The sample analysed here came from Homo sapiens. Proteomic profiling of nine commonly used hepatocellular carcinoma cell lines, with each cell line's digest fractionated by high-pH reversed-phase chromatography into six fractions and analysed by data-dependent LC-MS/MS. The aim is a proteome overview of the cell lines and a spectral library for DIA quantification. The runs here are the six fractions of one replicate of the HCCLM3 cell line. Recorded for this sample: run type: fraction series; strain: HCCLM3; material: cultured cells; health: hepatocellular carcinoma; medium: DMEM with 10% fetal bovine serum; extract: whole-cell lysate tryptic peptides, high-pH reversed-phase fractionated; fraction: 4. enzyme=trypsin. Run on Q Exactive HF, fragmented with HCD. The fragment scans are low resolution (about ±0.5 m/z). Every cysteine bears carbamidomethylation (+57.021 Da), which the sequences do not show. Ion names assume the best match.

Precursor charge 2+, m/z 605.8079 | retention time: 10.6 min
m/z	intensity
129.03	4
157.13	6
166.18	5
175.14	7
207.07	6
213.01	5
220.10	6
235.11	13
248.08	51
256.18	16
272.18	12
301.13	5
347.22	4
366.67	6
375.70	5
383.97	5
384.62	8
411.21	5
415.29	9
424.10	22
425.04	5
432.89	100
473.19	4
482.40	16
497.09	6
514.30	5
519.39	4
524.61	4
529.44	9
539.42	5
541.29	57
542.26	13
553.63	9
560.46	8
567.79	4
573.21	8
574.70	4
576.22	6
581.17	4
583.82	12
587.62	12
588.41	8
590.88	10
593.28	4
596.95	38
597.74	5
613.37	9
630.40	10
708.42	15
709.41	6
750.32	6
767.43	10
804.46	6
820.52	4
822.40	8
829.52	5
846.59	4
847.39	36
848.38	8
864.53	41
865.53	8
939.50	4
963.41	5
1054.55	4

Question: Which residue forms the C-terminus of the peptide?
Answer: The residue is arginine (R).

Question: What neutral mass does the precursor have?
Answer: (m/z − 1.00728) × 2 = 1209.601 Da.

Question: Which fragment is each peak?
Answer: 175.14 y1 +R, 272.18 y2 +P, 529.44 y4 +TR, 630.40 y5 +T, 767.43 y6 +H, 864.53 y7 +P, 432.89 y7++, 482.40 y8++ +V, 248.08 b2 +SC, 347.22 b3 +V, 581.17 b5 +PH, 939.50 b8 +TTR, 157.13 y1-H2O, 411.21 y3-NH3, 613.37 y5-NH3, 750.32 y6-NH3, 220.10 a2, 596.95 parent-H2O++, 865.53 y7 13C

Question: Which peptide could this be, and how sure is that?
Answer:
#1 SCVPHTTRPR | firm, 99%